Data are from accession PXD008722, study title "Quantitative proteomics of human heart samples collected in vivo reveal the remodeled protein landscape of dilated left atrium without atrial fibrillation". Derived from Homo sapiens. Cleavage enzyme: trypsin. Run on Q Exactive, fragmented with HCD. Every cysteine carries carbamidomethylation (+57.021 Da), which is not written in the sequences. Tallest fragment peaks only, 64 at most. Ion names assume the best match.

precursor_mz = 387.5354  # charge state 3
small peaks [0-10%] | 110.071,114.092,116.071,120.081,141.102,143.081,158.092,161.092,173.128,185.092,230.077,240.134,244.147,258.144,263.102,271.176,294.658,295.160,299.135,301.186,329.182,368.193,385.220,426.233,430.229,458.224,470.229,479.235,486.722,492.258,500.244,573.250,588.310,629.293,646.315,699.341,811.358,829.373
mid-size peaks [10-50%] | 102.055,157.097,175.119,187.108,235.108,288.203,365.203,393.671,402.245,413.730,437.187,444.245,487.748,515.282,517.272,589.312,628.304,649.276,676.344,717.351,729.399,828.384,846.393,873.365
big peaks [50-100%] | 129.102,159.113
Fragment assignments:
175.12,y1
288.20,y2
402.25,y3
517.27,y4
646.32,y5
717.35,y6
846.39,y7
487.75,y8^2
187.11,b2
444.25,b4
515.28,b5
258.14,b5^2
158.09,y1-NH3
271.18,y2-NH3
385.22,y3-NH3
500.24,y4-NH3
628.30,y5-H2O
629.29,y5-NH3
699.34,y6-H2O
828.38,y7-H2O
829.37,y7-NH3
479.24,y8-NH3^2
426.23,b4-H2O
159.11,a2
230.08,int(DN)
329.18,int(KEA)
458.22,int(KEAE)
102.06,Imm-E
Leading candidate: SVKEAEDNIR
How sure: 99%
Runners-up: none
Chemical formula: C47H81N15O19
Calculated monoisotopic mass: 1159.5833 Da
Error: +0.9 ppm
Bond coverage: 8 of 9
Organism: Homo sapiens